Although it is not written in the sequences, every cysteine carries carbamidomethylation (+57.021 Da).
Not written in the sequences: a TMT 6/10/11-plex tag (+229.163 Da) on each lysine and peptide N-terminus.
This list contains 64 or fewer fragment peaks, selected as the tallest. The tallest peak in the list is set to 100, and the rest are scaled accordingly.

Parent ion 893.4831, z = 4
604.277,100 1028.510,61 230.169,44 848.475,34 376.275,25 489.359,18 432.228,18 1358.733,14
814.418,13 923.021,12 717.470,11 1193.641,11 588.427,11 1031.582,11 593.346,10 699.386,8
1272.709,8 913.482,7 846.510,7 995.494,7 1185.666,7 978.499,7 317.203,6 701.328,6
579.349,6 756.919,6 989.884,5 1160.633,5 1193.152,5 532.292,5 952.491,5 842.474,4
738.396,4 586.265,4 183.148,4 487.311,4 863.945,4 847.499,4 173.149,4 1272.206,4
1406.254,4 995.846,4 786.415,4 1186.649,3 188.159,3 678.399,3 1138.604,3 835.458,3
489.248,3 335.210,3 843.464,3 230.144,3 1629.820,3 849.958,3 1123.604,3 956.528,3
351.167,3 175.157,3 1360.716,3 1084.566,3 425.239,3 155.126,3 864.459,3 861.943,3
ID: SDGDPIVDPEKDKEPTEGQEEVLK
Conf.: 0.99
Modifications: only the fixed ones
Elemental formula: C144[13C]16H260N32[15N]4O54
Cleavages seen: 17 of 23
Protein match: SWI/SNF complex subunit SMARCC2 (Smarcc2, Q6PDG5)
Taxon: Mus musculus
Observed mass: 3569.903 Da
Order taken from the database: P9-D12, K13-E14, P15-T16, G18-Q19
Marked peaks: {"y(1)": 376.275, "y(2)": 489.359, "y(3)": 588.427, "y(4)": 717.470, "y(5)": 846.510, "y(7)": 1031.582, "y(8)": 1160.633, "y(10)": 1358.733, "y(12)²⁺": 923.021, "y(16)²⁺": 1272.206, "y(16)³⁺": 848.475, "y(20)³⁺": 989.884, "b(1)": 317.203, "b(2)": 432.228, "b(3)": 489.248, "b(4)": 604.277, "b(5)": 701.328, "b(6)": 814.418, "b(7)": 913.482, "b(8)": 1028.510, "b(12)²⁺": 863.945, "b(14)³⁺": 738.396, "b(4)-H2O": 586.265, "a(6)": 786.415, "DPIV internal": 425.239, "DPEK internal": 699.386, "cleaved tag": 230.169, "y(16)²⁺ isotope": 1272.709}

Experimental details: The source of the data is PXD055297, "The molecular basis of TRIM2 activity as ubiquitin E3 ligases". The study covers Homo sapiens and Mus musculus. Sample details: method: TMT isobaric labelling, high pH reversed-phase fractionation, nanoLC-MS/MS DDA; fraction: fraction 7. Digest: trypsin. Peptides were fragmented with HCD.